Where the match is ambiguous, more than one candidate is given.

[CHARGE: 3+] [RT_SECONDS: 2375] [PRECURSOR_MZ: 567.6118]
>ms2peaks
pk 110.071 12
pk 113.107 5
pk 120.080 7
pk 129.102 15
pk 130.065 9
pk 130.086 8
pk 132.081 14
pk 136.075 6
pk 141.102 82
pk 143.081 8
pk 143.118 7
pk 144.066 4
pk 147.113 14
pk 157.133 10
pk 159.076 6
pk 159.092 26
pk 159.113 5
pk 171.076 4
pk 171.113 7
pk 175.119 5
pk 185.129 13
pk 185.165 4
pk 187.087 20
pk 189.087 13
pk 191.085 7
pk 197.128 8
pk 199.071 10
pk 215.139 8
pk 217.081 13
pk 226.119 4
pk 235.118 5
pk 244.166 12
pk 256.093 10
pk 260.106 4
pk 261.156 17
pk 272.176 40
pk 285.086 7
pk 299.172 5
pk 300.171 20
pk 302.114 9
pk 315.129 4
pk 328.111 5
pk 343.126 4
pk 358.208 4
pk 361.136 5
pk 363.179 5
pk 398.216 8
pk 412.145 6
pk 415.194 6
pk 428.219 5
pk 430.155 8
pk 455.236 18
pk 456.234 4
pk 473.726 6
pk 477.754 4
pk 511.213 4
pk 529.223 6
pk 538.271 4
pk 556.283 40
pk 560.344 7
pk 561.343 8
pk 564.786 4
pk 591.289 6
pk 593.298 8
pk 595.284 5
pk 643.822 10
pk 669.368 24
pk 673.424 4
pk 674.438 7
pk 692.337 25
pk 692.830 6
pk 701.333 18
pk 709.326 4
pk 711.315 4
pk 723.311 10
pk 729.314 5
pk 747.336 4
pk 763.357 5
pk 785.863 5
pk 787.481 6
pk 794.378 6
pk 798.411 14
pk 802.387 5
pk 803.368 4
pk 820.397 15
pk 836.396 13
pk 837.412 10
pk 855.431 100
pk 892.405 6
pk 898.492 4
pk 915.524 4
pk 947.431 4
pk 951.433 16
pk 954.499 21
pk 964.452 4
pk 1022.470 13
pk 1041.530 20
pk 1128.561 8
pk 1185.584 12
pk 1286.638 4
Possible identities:
1. LWDTGSSVGEITGHNK, probability 0.99
Precursor error: -1.8 ppm
Backbone bonds with an ion: 15 of 15
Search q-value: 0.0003
Protein: WD repeat-containing protein 1 (Wdr1, O88342)
Residues: 132-147
Species: Mus musculus
Specificity: one end was not made by the enzyme
Residues whose order the peaks leave open: none
What each peak is: y1 at 147.113, y2 at 261.156, y3 at 398.216, y4 at 455.236, y5 at 556.283, y6 at 669.368, y7 at 798.411, y8 at 855.431, y8++ at 428.219, y9 at 954.499, y9++ at 477.754, y10 at 1041.530, y11 at 1128.561, y11++ at 564.786, y12 at 1185.584, y12++ at 593.298, y13 at 1286.638, y13++ at 643.822, y14++ at 701.333, y15++ at 794.378, b2 at 300.171, b3 at 415.194, b7 at 747.336, y1-H2O at 129.102, y1-NH3 at 130.086, y5-H2O at 538.271, y15-NH3++ at 785.863, b7-H2O at 729.314, a2 at 272.176, int. TG at 159.076, int. DT-CO at 189.087, int. IT-H2O at 197.128, int. DT-H2O at 199.071, int. IT at 215.139, int. DT at 217.081, int. WD at 302.114, int. DTGS at 361.136, imm H at 110.071, imm W at 159.092

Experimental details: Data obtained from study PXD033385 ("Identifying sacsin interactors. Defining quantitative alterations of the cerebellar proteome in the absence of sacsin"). The study covers Homo sapiens and Mus musculus. Sample details: strain: C57BL/6; material: cerebellum; genotype: Sacs knockout; extract: whole tissue lysate (8 M urea); method: Orbitrap Exploris 480. Peptides were generated by digestion with trypsin. MS2 fragmentation method: HCD.